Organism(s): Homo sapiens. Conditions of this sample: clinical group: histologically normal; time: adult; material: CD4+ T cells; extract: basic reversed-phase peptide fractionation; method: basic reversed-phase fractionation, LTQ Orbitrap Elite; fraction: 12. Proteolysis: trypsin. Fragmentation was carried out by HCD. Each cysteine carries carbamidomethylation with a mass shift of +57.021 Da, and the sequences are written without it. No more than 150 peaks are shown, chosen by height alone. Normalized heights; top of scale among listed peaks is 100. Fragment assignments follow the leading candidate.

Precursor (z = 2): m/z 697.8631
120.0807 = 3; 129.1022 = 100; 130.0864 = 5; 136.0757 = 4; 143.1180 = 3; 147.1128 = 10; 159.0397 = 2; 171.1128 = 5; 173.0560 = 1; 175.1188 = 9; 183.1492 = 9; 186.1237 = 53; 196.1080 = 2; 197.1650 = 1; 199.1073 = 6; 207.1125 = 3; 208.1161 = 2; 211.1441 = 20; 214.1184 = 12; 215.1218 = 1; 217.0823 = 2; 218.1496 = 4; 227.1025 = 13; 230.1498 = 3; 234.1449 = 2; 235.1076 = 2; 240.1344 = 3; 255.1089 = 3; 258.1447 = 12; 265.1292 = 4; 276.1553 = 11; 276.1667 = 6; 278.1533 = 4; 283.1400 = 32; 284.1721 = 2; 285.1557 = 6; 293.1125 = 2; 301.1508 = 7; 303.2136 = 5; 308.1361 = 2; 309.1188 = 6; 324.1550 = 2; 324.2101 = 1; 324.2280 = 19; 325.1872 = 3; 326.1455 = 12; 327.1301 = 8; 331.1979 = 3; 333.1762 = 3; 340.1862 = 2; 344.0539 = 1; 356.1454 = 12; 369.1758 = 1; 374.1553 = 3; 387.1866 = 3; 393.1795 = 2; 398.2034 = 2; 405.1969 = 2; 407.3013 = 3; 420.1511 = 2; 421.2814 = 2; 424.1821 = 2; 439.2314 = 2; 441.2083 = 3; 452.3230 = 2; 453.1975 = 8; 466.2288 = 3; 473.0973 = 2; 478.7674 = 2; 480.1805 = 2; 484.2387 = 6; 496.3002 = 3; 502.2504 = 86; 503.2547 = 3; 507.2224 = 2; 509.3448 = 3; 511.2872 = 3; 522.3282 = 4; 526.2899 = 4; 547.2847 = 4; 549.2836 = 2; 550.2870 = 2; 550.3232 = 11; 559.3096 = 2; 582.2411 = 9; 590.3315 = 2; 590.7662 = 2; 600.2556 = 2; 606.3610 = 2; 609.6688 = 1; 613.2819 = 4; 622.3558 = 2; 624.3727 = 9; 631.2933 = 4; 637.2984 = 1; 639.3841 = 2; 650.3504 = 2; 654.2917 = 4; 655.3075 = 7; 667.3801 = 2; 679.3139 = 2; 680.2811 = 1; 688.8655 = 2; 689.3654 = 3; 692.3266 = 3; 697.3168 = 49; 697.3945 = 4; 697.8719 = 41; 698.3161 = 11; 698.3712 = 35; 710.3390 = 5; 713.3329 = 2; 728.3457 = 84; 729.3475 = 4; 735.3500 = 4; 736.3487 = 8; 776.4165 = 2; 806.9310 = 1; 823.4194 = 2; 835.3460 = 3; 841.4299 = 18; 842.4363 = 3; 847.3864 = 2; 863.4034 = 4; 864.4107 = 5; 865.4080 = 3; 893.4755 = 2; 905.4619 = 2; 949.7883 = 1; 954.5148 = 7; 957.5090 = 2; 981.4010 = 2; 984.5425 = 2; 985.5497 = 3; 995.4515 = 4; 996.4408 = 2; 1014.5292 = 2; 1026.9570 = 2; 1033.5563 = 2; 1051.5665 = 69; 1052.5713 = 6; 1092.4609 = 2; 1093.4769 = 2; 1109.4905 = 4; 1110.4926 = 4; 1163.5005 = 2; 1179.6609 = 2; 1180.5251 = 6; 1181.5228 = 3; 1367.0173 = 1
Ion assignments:
129.1022: y1-18
502.2504: y4
728.3457: y6
1051.5665: y9
186.1237: int(GK)
211.1441: int(PL)
324.2280: int(PLL)
841.4299: y7
227.1025: int(PE)
258.1447: y2-18
326.1455: b3-18
356.1454: int(EPE)
276.1553: y2
550.3232: int(PLLPE)
147.1128: y1
183.1492: int(PL-28)
582.2411: int(PEPEE)
327.1301: b3-17
453.1975: int(PEPE)
954.5148: y8
199.1073: int(PE-28)
484.2387: y4-18
1052.5713: y9 iso1
130.0864: y1-17
710.3390: y6-18
613.2819: y5-18
631.2933: y5
526.2899: y9(2+)
729.3475: y6 iso1
503.2547: y4 iso1
441.2083: b4
387.1866: y3-18
325.1872: b6-18(2+)
842.4363: y7 iso1
1033.5563: y9-18
324.1550: int(PEP)
452.3230: int(KPLL)
340.1862: int(LPE)
590.3315: y10(2+)
421.2814: int(PLLP)
405.1969: y3
159.0397: b1
893.4755: b8
823.4194: y7-18
1179.6609: y10
639.3841: a6
424.1821: b4-17
650.3504: b6-17
667.3801: b6
Suggested sequence: [Carbamyl]-DGKPLLPEPEEK (0.99)
Backbone bonds with an ion: 11 of 11
Organism: Homo sapiens
Stretches of unproven order: none